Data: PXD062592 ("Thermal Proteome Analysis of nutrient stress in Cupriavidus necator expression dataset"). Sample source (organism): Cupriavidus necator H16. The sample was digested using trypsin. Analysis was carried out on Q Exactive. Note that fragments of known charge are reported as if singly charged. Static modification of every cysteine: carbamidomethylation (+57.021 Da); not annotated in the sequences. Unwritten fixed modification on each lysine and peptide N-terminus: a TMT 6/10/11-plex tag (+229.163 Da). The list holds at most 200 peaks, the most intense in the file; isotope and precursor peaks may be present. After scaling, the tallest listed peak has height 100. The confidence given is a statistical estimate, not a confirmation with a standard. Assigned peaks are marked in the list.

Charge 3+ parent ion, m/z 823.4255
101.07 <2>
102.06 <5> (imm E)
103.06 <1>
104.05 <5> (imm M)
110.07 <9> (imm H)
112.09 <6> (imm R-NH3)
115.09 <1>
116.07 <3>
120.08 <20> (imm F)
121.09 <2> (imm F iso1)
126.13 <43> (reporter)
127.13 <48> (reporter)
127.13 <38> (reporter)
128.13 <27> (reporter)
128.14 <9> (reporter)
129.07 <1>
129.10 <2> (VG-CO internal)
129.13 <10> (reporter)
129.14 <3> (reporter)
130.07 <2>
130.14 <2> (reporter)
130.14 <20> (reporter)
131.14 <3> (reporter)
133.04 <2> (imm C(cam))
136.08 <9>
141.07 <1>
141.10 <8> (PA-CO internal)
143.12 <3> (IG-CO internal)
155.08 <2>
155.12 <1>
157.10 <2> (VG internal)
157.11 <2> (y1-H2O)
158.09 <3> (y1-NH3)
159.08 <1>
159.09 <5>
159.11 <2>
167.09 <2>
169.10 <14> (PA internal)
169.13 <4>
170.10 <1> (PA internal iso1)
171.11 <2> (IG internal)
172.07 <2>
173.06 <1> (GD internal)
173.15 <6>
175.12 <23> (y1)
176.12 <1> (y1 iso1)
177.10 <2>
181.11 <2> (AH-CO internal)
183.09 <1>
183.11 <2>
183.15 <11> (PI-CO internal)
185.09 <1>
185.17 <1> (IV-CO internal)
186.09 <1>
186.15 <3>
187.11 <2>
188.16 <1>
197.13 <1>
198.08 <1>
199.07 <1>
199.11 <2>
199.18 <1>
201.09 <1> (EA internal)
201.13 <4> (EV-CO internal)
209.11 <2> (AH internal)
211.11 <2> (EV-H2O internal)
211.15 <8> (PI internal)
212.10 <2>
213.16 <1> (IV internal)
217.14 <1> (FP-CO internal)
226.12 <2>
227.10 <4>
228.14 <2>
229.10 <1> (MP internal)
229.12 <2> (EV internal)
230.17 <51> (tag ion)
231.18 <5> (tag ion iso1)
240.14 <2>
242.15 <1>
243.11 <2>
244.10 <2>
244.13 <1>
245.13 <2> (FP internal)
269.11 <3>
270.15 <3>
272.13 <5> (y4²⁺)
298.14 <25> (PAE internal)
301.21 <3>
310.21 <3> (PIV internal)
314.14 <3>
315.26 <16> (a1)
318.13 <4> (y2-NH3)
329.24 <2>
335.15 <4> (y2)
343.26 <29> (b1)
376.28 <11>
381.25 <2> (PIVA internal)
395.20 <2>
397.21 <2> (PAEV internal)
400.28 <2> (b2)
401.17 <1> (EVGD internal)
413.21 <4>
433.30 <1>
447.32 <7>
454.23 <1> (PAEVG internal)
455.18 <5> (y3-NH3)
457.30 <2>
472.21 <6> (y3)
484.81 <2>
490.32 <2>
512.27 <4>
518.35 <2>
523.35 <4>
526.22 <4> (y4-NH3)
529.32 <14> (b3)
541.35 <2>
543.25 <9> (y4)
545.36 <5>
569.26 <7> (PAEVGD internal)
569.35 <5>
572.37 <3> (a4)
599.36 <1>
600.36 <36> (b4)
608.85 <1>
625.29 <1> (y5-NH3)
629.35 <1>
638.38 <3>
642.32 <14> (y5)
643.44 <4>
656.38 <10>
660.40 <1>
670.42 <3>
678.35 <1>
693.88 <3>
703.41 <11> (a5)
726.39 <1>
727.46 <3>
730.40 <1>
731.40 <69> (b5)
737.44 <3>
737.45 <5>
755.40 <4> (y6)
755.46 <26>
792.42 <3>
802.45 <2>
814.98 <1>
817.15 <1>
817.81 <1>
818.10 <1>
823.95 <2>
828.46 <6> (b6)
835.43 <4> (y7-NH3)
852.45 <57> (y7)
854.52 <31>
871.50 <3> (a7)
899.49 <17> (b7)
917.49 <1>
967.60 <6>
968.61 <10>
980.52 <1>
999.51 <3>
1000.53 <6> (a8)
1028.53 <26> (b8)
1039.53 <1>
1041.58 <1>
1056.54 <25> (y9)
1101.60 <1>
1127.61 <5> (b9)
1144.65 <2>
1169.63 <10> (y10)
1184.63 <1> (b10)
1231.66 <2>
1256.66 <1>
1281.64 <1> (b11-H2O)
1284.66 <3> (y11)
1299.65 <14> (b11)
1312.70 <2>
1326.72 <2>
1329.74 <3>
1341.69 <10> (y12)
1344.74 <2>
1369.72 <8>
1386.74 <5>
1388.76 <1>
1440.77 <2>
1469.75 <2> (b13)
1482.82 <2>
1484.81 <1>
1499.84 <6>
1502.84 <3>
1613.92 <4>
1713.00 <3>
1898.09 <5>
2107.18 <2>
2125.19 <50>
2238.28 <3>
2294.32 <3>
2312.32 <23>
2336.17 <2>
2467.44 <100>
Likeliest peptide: IGEAMPAEVGDIGFPIVAHCR
Estimated confidence: 99%
Not ruled out: none
Mods: only the fixed ones
Chemical formula: C106[13C]4H175N28[15N]O31S2
Monoisotopic mass: 2467.2555 Da
Precursor error: -0.3 ppm
Cleavages seen: 20 of 20
Organism: Cupriavidus necator
Order not shown by the fragments: none